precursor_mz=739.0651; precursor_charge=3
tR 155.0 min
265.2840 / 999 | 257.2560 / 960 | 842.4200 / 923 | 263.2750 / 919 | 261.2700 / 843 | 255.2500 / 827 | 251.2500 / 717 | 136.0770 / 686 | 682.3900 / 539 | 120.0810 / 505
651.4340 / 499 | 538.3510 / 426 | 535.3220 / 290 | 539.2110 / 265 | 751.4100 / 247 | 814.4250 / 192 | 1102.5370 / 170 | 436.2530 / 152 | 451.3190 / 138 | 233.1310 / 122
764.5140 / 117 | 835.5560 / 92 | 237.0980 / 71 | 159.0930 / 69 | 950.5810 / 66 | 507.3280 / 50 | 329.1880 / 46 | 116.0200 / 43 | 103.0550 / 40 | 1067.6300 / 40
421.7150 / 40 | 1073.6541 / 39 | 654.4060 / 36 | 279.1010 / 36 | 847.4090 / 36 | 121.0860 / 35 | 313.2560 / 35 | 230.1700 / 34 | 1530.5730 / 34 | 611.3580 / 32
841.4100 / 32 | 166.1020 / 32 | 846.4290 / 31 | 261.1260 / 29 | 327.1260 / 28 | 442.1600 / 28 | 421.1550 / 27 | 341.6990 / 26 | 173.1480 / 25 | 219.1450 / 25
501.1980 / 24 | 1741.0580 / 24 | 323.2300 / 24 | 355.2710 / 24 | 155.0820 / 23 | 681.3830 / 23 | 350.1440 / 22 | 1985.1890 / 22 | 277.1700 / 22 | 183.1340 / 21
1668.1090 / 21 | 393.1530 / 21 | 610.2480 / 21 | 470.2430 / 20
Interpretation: [+304.2071]-MVFC[+57.0215]PYYDAILSK[+304.2071]
Assignment confidence: very strong, 99%
Molecular formula: C91[13C]14H161N17[15N]4O26S2
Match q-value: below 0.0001
Neutral mass: 2214.173 Da
Identified fragments: 451.32 -> y1, 538.35 -> y2, 651.43 -> y3, 764.51 -> y4, 835.56 -> y5, 950.58 -> y6, 436.25 -> b1, 535.32 -> b2, 682.39 -> b3, 842.42 -> b4, 1102.54 -> b6, 507.33 -> a2, 814.43 -> a4, 421.16 -> internal C[+57.0215]PY, 442.16 -> internal YYD, 539.21 -> internal PYYD, 610.25 -> internal PYYDA, 120.08 -> imm. F, 136.08 -> imm. Y, 121.09 -> imm. F iso1

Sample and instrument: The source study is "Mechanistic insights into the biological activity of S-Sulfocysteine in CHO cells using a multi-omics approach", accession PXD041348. In terms of species, the sample is from Cricetulus griseus. Conditions of this sample: run type: fraction series; strain: CHO-K1 GS; material: cells; extract: tryptic peptides, high pH reversed-phase fraction; fraction: fraction 4. Digest: trypsin. Which instrument? timsTOF Pro.